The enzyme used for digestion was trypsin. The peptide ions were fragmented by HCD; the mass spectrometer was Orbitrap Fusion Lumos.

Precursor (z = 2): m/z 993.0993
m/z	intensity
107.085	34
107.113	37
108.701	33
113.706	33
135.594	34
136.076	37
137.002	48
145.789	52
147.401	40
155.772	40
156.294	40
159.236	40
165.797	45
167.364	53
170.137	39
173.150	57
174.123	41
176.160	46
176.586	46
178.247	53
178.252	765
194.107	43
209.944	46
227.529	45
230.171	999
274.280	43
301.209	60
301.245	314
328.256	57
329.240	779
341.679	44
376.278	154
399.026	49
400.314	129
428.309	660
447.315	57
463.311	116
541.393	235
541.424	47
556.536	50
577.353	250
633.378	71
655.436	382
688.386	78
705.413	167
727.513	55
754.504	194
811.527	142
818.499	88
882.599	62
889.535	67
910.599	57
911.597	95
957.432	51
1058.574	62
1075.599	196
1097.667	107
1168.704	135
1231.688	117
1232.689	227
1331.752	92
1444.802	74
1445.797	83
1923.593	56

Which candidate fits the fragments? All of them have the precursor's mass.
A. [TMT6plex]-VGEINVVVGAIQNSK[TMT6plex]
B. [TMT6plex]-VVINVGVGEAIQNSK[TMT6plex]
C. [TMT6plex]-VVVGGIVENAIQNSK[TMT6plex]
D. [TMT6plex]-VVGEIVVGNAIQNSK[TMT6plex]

Option B: [TMT6plex]-VVINVGVGEAIQNSK[TMT6plex]. Count of matched b and y ions: 7 for A, 16 for B, 10 for C and 8 for D.

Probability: 99%
Interpreted peaks:
m/z 376.278: y1
m/z 463.311: y2
m/z 577.353: y3
m/z 705.413: y4
m/z 818.499: y5
m/z 889.535: y6
m/z 1075.599: y8
m/z 1231.688: y10
m/z 1444.802: y12
m/z 329.240: b1
m/z 428.309: b2
m/z 541.393: b3
m/z 655.436: b4
m/z 754.504: b5
m/z 811.527: b6
m/z 910.599: b7
m/z 688.386: y4-NH3
m/z 1058.574: y8-NH3
m/z 301.245: a1
m/z 400.314: a2
m/z 882.599: a7
m/z 230.171: tag ion
m/z 1445.797: y12 isotope